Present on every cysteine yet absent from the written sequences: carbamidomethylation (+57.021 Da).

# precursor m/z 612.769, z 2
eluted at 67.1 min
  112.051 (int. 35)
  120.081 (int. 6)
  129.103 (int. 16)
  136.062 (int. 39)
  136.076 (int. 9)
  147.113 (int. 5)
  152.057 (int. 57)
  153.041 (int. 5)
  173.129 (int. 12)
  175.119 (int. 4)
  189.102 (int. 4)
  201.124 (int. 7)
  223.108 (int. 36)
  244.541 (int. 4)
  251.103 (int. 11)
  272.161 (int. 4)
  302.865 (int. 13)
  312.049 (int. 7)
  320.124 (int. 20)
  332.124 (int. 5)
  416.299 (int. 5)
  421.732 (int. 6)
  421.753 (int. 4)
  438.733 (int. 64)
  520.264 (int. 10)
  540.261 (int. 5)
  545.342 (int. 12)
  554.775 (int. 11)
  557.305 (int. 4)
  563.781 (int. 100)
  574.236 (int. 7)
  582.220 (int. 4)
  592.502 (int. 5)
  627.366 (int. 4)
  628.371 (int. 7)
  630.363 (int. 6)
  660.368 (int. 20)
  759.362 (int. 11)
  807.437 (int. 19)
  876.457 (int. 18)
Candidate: SYS[Phospho]FDEIRK (secure)
Mods: phosphorylation on S3
Theoretical neutral mass: 1223.5224 Da
Intensity explained: 57%
Cleavages seen: 6 of 8
Species: Homo sapiens
Residues whose order the peaks leave open: S1-Y2, I7-R8
Marked peaks:
m/z 120.081: imm F
m/z 129.103: y1-H2O
m/z 136.076: imm Y
m/z 147.113: y1
m/z 223.108: a2
m/z 251.103: b2
m/z 320.124: b3-H3PO4
m/z 416.299: y3
m/z 438.733: y7-H3PO4++
m/z 520.264: y8-H3PO4++
m/z 545.342: y4
m/z 563.781: precursor-H3PO4++
m/z 582.220: b5-H3PO4
m/z 660.368: y5
m/z 807.437: y6
m/z 876.457: y7-H3PO4

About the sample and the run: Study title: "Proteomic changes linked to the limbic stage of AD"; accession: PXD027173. Source organism: Homo sapiens. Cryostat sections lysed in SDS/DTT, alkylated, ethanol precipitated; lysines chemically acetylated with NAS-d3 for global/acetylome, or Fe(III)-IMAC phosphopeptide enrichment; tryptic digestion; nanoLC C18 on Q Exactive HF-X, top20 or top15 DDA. Sample details: material: brain tissue, entorhinal cortex; clinical group: Alzheimer's disease (Braak stage III-IV); extract: Fe(III)-IMAC phosphopeptide enrichment. Protease for the digest: trypsin. How were the ions fragmented? By HCD.